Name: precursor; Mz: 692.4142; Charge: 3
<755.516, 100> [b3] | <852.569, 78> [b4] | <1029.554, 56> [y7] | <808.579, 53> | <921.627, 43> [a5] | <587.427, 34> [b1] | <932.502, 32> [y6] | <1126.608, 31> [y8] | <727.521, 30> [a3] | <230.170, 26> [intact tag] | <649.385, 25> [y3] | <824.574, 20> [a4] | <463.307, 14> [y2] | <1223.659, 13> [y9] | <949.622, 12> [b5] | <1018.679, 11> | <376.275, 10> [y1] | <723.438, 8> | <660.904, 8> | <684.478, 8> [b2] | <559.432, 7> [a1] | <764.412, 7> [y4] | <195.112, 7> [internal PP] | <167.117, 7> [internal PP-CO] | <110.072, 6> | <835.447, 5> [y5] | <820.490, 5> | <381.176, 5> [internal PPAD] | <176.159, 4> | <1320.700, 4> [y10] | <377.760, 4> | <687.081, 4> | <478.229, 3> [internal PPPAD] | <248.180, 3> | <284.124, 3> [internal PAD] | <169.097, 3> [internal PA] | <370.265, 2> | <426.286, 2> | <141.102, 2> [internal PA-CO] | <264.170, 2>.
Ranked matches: {"[TMT6plex]-K[TMT6plex]PAPPPPPADWSK[TMT6plex]": 0.99}
Mods: a TMT 6/10/11-plex tag on the N-terminus, a TMT 6/10/11-plex tag on K1 and a TMT 6/10/11-plex tag on K13; Molecular formula: C90[13C]12H158N19[15N]3O23; Error: +1.2 ppm; Intensity explained: 84%; Bonds covered: 12 of 12; From protein: Thioredoxin domain-containing protein (NEMVEDRAFT_v1g242783, A7S4E7); Protein positions: 104-116; Species: Nematostella vectensis

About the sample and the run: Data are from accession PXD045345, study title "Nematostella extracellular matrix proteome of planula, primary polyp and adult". The sample material stems from Nematostella vectensis. Sample conditions: material: decellularized mesoglea (extracellular matrix). The proteins had been digested by trypsin. The instrument in this experiment was Q Exactive.